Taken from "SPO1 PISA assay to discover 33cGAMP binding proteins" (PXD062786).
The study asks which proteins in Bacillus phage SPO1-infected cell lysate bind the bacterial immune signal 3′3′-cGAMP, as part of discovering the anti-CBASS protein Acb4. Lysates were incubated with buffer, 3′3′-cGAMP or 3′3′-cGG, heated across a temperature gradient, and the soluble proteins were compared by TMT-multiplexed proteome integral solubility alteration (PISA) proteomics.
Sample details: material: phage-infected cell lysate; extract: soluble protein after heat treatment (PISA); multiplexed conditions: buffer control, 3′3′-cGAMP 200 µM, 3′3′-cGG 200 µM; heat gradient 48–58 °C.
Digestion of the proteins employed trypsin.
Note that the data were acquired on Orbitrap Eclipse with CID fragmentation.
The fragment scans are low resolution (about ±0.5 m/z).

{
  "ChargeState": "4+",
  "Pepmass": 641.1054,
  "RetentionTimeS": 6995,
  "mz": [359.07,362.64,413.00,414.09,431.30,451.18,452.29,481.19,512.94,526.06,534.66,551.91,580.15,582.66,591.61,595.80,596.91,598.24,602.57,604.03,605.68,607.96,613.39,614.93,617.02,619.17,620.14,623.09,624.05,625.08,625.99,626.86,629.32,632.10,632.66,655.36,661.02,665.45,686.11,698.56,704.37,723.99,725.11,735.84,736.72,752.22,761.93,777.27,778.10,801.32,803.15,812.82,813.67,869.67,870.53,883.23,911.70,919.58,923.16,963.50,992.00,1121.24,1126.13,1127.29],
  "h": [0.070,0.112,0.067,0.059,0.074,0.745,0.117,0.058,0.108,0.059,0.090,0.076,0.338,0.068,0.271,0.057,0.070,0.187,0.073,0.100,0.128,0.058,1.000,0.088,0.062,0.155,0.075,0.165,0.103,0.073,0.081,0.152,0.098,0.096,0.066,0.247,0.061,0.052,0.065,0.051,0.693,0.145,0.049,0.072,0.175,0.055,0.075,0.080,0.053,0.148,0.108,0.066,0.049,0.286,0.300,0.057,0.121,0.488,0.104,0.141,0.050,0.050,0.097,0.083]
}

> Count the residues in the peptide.
A total of 19 residues.

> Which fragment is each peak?
362.64: y4++; 451.18: y1; 452.29: y1 13C; 580.15: y2; 619.17: y3-H2O; 620.14: y3-H2O 13C; 625.99: y9++; 777.27: b12++; 812.82: b13++; 869.67: b14++; 919.58: b15++; 963.50: b16++

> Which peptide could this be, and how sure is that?
(+304.21)-GVTTVVTDPHEIANVSGEK(+304.21)
Confidence: 99%

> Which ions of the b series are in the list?
b12, b13, b14, b15 and b16.

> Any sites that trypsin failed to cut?
The peptide contains none.